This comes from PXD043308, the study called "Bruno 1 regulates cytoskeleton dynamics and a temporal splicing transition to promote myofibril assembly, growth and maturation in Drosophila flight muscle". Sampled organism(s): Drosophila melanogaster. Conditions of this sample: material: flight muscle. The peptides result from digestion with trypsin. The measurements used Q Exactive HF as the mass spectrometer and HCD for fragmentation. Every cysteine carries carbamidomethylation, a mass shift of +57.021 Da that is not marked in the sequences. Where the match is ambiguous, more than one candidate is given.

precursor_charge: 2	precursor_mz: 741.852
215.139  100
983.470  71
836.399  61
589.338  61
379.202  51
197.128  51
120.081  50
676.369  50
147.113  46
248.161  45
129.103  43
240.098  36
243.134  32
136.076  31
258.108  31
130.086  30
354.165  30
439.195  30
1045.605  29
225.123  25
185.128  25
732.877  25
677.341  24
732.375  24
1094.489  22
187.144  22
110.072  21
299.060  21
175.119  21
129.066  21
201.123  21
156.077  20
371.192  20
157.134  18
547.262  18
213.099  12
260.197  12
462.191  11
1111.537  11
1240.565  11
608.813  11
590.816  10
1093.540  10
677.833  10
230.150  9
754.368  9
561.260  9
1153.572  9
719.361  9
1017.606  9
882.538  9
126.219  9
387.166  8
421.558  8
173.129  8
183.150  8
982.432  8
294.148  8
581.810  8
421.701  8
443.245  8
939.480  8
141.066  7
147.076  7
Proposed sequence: ELEQFCSPIMTK [99%]
Modified residues: only the fixed ones | Monoisotopic mass: 1481.6894 Da | Bonds covered: 10 of 11 | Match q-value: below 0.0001 | Source protein: Heat shock protein 68 (Hsp68, O97125) | Measured neutral mass: 1481.689 Da
Fragment annotation:
120.081,immonium F
129.103,y1-18
130.086,y1-17
147.113,y1
215.139,a2
225.123,b2-18
230.150,y2-18
240.098,internal EQ-18
243.134,b2
248.161,y2
258.108,internal EQ
354.165,b3-18
371.192,internal LEQ
379.202,y3
547.262,y9-18^2
589.338,y5
676.369,y6
677.341,y11^2
836.399,y7
983.470,y8
1094.489,y9-17
1111.537,y9
1240.565,y10